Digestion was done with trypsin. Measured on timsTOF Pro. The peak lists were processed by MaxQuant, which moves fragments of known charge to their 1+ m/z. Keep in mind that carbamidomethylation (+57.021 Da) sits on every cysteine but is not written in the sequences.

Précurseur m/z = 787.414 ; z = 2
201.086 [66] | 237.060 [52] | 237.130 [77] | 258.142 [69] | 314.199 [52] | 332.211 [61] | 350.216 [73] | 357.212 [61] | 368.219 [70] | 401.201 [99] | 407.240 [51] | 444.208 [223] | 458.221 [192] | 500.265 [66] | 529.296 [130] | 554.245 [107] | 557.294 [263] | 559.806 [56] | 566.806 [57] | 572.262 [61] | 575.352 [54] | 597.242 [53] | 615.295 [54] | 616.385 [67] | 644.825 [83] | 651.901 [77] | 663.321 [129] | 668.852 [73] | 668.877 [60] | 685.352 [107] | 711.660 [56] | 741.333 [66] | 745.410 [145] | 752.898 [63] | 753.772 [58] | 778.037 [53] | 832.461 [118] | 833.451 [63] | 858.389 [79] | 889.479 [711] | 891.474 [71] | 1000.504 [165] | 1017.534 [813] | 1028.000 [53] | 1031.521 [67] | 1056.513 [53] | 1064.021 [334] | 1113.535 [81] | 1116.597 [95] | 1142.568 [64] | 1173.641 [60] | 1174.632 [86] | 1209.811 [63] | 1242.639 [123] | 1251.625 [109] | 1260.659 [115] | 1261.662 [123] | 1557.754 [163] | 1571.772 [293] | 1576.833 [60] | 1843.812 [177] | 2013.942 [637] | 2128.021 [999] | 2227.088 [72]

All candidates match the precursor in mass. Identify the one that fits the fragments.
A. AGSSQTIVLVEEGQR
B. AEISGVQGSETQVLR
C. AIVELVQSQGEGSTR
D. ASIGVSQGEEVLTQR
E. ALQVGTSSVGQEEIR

Candidate B: AEISGVQGSETQVLR. Matching b and y ions: 0 for A, 13 for B, 0 for C, 2 for D and 1 for E.

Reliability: 99%
Interpreted peaks:
y5: 616.385
y6: 745.410
y7: 832.461
y8: 889.479
y9: 1017.534
y10: 1116.597
y11: 1173.641
y12: 1260.659
b2: 201.086
b4: 401.201
b5: 458.221
b6: 557.294
b7: 685.352
y9-NH3: 1000.504
y9-H2O^2: 500.265
y12-H2O: 1242.639
a6: 529.296
int(ISGV): 357.212
y12 M+1: 1261.662